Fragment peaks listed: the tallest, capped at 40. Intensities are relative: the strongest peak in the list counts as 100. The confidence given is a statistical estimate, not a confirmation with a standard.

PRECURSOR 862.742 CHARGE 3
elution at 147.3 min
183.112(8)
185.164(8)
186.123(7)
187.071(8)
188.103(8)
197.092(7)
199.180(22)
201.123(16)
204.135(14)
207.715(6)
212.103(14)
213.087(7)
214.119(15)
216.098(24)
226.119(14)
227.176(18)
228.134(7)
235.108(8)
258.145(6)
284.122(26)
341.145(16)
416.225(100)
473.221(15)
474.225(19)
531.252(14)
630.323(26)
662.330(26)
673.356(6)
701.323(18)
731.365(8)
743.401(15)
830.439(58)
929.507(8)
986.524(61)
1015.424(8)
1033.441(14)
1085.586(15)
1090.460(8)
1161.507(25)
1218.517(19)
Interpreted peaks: 416.225 is y4; 986.524 is y10; 830.439 is y8; 284.122 is int PGE; 630.323 is y6; 1161.507 is b11; 1218.517 is b12; 701.323 is b6; 201.123 is int SI; 341.145 is int GPGE; 473.221 is b4; 1085.586 is y11; 743.401 is y7; 1033.441 is b9; 226.119 is int AGP; 531.252 is y5; 212.103 is int GPG; 1015.424 is b9-18; 929.507 is y9; 187.071 is int GE; 1090.460 is b10; 183.112 is int SI-18; 213.087 is int DP
Candidate peptides:
1. STHFDIC(cam)TAGAGPGEVGVSIVDPSGR | very likely
Modified residues: carbamidomethylation on C7
Matched intensity: 71%
Bonds covered: 14 of 25
Source protein: Filamin-A-like (FLNA, A0A674G9F2)
Order not fixed by the main ion series: S1-F4, D5-I6, C7-A9, P13-E15, P23-R26

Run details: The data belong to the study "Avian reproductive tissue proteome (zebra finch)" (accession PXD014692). Sample origin: Taeniopygia guttata. The sample: run type: fraction series; extract: RIPA buffer protein extract, SDS-PAGE in-gel tryptic digest. Digestion enzyme: trypsin. How were the spectra acquired? On Q Exactive, using HCD.